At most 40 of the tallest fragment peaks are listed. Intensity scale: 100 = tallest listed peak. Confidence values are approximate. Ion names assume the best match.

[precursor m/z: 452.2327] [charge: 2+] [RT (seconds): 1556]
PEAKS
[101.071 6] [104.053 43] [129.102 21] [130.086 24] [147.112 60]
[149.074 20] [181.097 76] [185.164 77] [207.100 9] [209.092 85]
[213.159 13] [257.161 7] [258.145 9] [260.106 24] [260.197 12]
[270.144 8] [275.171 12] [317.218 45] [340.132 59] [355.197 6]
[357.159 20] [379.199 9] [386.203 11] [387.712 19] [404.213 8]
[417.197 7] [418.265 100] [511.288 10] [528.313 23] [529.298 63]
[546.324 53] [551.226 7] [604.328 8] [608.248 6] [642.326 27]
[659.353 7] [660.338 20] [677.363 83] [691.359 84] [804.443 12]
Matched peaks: 147.112 = y1, 260.197 = y2, 317.218 = y3, 418.265 = y4, 546.324 = y5, 677.363 = y6, 387.712 = y7++, 129.102 = y1-H2O, 130.086 = y1-NH3, 528.313 = y5-H2O, 529.298 = y5-NH3, 659.353 = y6-H2O, 660.338 = y6-NH3, 379.199 = y7-NH3++, 209.092 = b2-H2O, 340.132 = b3-H2O, 260.106 = internal-MQ, 357.159 = internal-PMQ, 101.071 = immonium Q, 104.053 = immonium M
Hits:
1. EPMQTGIK, 99%
Formula: C38H66N10O13S; Monoisotopic mass: 902.4532 Da; Intensity explained: 65%; Residues whose order the peaks leave open: none

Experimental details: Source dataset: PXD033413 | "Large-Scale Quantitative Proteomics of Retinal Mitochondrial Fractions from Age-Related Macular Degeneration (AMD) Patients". Sample organism: Homo sapiens. Proteolysis: trypsin. The spectra were recorded on Orbitrap Fusion Lumos.